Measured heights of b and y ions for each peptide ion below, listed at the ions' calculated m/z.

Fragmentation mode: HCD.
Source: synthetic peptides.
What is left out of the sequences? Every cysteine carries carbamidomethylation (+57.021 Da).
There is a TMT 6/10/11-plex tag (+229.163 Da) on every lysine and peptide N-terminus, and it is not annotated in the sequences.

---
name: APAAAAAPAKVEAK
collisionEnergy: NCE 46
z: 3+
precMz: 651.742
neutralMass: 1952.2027
Mz: [301.207,376.276,398.260,447.313,469.297,516.845,540.334,576.355,600.889,611.371,636.408,639.900,671.927,675.424,682.409,707.445,753.446,827.009,921.536,1032.682,1200.772,1271.809]
relInt: [100,39,7,34,17,8,30,31,39,42,13,6,4,23,31,5,18,8,4,4,15,4]
ann: ["b1","y1","b2","y2","b3","y5++","b4","y3","y7++","b5","y8++","b10++","y9++","y4","b6","y10++","b7","y13++","b9","y5","y7","y8"]

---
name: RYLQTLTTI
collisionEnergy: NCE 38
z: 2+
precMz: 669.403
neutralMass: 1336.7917
Mz: [132.102,233.150,334.197,386.271,395.742,446.266,502.808,548.329,549.335,553.332,603.856,662.419,790.477,891.525,1004.609,1105.657,1206.704]
relInt: [19,59,5,11,34,100,86,1,5,83,35,9,15,26,21,12,2]
ann: ["y1","y2","y3","b1","b4++","b5++","b6++","y5","b2","b7++","b8++","b3","b4","b5","b6","b7","b8"]

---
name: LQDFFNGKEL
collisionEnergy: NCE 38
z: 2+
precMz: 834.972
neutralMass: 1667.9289
Mz: [343.254,471.313,586.340,618.402,675.424,704.903,733.408,769.424,789.467,880.477,936.535,994.520,1051.541,1083.604,1198.631,1326.689]
relInt: [60,31,100,13,35,29,29,32,25,15,25,17,5,39,15,25]
ann: ["b1","b2","b3","y3","y4","b8++","b4","b9++","y5","b5","y6","b6","b7","y7","y8","y9"]

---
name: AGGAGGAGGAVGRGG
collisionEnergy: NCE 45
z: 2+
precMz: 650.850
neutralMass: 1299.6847
Mz: [133.061,289.162,301.207,346.183,358.229,415.250,445.252,486.287,516.289,543.309,573.310,584.823,600.330,630.332,671.367,701.369,728.389,758.390,785.410,815.412,856.447,886.449,943.470,955.516,1000.492]
relInt: [11,17,78,32,36,47,15,33,10,22,14,7,93,19,31,11,29,16,100,21,69,10,15,7,37]
ann: ["y2","y3","b1","y4","b2","b3","y5","b4","y6","b5","y7","b13++","b6","y8","b7","y9","b8","y10","b9","y11","b10","y12","y13","b11","y14"]

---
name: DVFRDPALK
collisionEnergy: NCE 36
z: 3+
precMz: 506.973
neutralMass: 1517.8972
Mz: [329.228,345.197,374.221,376.276,431.735,444.266,489.360,515.780,538.327,560.397,572.322,587.861,591.334,657.450,772.477,862.462]
relInt: [5,12,15,27,100,13,25,5,2,12,4,22,10,58,4,4]
ann: ["y4++","b1","b4++","y1","b5++","b2","y2","b7++","y7++","y3","b8++","y8++","b3","y4","y5","b5"]

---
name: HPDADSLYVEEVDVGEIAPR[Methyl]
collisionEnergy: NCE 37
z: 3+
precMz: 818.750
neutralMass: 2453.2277
Mz: [189.135,286.187,290.158,325.677,357.224,367.229,383.190,426.706,470.309,483.248,564.780,579.309,599.351,614.314,656.373,678.835,743.357,755.441,845.438,852.405,870.468,938.470,965.489,969.536,1098.579,1128.552,1227.621,1326.690,1356.663]
relInt: [57,32,11,7,20,52,34,100,23,56,48,15,13,11,78,10,7,43,8,36,62,4,59,31,17,41,34,7,5]
ann: ["y1","y2","b3++","b4++","y3","b1","b5++","b6++","y4","b7++","b8++","b3","y5","y11++","y6","b10++","b11++","y7","y15++","b6","y8","y17++","b7","y9","y10","b8","y11","y12","b10"]

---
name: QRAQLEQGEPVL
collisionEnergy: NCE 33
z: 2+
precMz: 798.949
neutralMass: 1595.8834
Mz: [231.170,328.223,358.229,478.280,514.330,542.309,570.820,585.367,635.341,642.346,683.867,713.426,733.402,826.510,955.552,1083.611,1140.632,1239.669,1269.675]
relInt: [6,38,2,9,1,11,12,1,100,1,60,3,48,3,6,5,5,1,36]
ann: ["y2","y3","b1","b6++","b2","b7++","b8++","b3","b9++","y6","b10++","b4","b11++","b5","b6","b7","b8","y11","b9"]

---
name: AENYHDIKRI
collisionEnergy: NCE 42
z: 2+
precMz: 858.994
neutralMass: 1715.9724
Mz: [288.203,301.207,430.250,544.293,645.461,707.356,758.545,844.415,873.572,959.442,1287.737]
relInt: [12,40,50,70,61,30,87,18,31,100,20]
ann: ["y2","b1","b2","b3","y3","b4","y4","b5","y5","b6","y8"]

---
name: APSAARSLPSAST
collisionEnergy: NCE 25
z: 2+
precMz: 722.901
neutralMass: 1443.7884
Mz: [207.098,301.207,392.237,435.753,462.219,485.292,492.295,540.822,556.329,572.801,575.304,584.338,619.856,627.366,663.372,783.467,983.584,1144.596]
relInt: [2,100,5,6,20,2,11,2,1,4,2,5,16,2,24,2,3,31]
ann: ["y2","b1","b6++","b7++","y5","b3","b8++","b9++","b4","y12++","y6","b10++","b11++","b5","b12++","b6","b8","y12"]

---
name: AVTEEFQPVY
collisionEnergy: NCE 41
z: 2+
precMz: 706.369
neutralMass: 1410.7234
Mz: [182.081,281.150,301.207,378.202,400.276,501.323,630.366,759.409,906.477,1034.536]
relInt: [5,6,19,5,20,19,50,100,24,11]
ann: ["y1","y2","b1","y3","b2","b3","b4","b5","b6","b7"]